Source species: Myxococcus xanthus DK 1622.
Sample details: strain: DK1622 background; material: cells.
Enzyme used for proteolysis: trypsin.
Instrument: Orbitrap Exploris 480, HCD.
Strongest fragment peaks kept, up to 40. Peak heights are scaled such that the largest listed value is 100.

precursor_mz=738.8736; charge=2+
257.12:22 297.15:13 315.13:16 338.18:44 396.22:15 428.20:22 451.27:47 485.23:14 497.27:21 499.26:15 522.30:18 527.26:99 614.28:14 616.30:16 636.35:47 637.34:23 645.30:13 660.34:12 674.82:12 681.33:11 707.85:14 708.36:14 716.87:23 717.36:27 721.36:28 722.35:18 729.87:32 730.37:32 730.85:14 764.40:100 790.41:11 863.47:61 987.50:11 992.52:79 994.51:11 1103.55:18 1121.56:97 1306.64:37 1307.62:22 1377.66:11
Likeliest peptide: VAGQEEVQNAIYR
Match probability: 99%
Other candidates: none close
Modified residues: none
Chemical formula: C63H101N19O22
Monoisotopic mass: 1475.7369 Da
Protein's organism: Myxococcus xanthus
Neutral mass: 1475.733 Da
Residues whose order the peaks leave open: G3-Q4, Y12-R13
Matched peaks: 257.12 int. AGQ, 315.13 int. GQE, 338.18 y2, 451.27 y3, 485.23 b5, 522.30 y4, 614.28 b6, 616.30 y10-18^2, 636.35 y5, 645.30 y11-17^2, 729.87 precursor-18^2, 730.37 precursor-17^2, 764.40 y6, 863.47 y7, 992.52 y8, 1103.55 y9-18, 1121.56 y9, 1306.64 y11, 1377.66 y12